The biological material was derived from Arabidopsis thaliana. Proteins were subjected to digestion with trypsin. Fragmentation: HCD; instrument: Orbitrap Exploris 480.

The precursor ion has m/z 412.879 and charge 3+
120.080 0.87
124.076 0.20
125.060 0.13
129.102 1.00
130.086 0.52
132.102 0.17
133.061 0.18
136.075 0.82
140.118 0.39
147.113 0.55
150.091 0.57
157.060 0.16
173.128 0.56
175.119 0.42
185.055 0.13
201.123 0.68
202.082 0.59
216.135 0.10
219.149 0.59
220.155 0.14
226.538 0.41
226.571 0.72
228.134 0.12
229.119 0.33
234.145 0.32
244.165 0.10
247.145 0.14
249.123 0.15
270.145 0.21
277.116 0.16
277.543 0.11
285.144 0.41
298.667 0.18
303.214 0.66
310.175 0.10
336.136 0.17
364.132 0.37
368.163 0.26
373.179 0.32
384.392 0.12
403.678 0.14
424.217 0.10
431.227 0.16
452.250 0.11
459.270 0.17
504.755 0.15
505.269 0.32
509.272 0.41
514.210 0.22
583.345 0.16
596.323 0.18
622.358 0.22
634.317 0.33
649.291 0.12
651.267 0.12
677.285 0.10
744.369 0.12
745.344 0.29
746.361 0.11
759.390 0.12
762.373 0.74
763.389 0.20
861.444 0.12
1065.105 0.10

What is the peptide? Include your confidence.
VEFVQESDKR [0.99]

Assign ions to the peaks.
175.119 [y1] | 303.214 [y2] | 505.269 [y4] | 634.317 [y5] | 762.373 [y6] | 861.444 [y7] | 431.227 [y7++] | 504.755 [y8++] | 229.119 [b2] | 744.369 [y6-H2O] | 745.344 [y6-NH3] | 373.179 [y6-NH3++] | 201.123 [a2] | 120.080 [imm(F)]

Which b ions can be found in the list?
b2.